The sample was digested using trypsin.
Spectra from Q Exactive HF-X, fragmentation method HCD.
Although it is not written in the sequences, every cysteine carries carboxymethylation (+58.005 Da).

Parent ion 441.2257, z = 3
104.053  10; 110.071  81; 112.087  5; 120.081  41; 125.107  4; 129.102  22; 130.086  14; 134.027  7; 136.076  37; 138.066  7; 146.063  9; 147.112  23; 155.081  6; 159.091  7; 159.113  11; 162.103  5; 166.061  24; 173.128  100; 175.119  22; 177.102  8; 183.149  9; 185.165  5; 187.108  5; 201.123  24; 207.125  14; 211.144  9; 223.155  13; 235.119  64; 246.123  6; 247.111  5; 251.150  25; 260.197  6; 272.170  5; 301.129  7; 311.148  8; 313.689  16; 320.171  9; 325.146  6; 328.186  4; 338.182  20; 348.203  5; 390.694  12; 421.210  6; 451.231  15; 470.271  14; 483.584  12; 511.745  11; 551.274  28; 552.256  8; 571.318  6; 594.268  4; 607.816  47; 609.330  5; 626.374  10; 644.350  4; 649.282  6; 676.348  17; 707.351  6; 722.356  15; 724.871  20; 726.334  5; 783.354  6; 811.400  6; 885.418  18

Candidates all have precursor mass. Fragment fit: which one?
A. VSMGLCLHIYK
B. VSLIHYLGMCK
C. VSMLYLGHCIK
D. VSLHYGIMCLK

D

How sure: near certain
Ion assignments: 147.112 [y1], 260.197 [y2], 421.210 [y3], 552.256 [y4], 722.356 [y6], 885.418 [y7], 511.745 [y8++], 187.108 [b2], 451.231 [b8++], 129.102 [y1-H2O], 130.086 [y1-NH3], 159.113 [a2], 320.171 [int. SLH-H2O], 338.182 [int. SLH], 104.053 [imm. M], 110.071 [imm. H], 136.076 [imm. Y]